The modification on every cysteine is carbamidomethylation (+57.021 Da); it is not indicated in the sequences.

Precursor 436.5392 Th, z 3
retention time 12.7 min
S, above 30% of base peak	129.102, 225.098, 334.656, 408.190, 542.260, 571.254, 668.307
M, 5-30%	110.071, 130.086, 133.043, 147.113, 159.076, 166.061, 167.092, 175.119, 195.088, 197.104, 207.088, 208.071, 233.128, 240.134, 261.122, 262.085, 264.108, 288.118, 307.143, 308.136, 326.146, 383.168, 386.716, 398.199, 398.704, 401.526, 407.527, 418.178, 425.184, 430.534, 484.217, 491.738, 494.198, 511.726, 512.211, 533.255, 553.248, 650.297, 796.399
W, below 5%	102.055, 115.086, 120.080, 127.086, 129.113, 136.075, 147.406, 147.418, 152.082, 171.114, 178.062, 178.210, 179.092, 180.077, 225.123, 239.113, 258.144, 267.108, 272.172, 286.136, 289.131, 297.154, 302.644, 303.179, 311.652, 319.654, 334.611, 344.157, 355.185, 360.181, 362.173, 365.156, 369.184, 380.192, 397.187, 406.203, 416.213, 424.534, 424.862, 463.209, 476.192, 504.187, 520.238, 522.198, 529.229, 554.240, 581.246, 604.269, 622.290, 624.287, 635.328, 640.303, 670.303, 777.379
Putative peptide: SHTGEKPYTCK 0.99
Elemental formula: C55H86N16O19S; Theoretical neutral mass: 1306.5976 Da; Error: -1.4 ppm; Matched intensity: 82%; Backbone bonds with an ion: 10 of 10; Order taken from the database: none
Fragment annotation: y1 = 147.113, y2 = 307.143, y3 = 408.190, y4 = 571.254, y5 = 668.307, y5^2+ = 334.656, y6 = 796.399, y6^2+ = 398.704, y8^2+ = 491.738, y9^2+ = 542.260, y10^3+ = 407.527, b2 = 225.098, b3 = 326.146, b4 = 383.168, b5 = 512.211, b6 = 640.303, b7^2+ = 369.184, b10^2+ = 581.246, y1-18 = 129.102, y1-17 = 130.086, y2-18 = 289.131, y4-18 = 553.248, y5-18 = 650.297, y9-18^2+ = 533.255, b2-18 = 207.088, b3-18 = 308.136, b4-18 = 365.156, b5-18 = 494.198, b6-18 = 622.290, b6-18^2+ = 311.652, b7-18^2+ = 360.181, a2 = 197.104, a5 = 484.217, parent-18^3+ = 430.534, internal TG = 159.076, internal PY-28 = 233.128, internal HT = 239.113, internal EK-18 = 240.134, internal EK = 258.144, internal PY = 261.122, internal TC = 262.085, internal TGE = 288.118, internal PYT-18 = 344.157, internal PYT = 362.173, internal TGEK = 416.213, internal HTGE = 425.184, internal PYTC = 522.198, imm E = 102.055, imm H = 110.071, imm C(cam) = 133.043, imm Y = 136.075

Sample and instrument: The sample: run type: standard; material: synthetic tryptic peptide pool. Note that the data were acquired on Orbitrap Fusion ETD with HCD fragmentation. These are synthetic peptides, not a digest.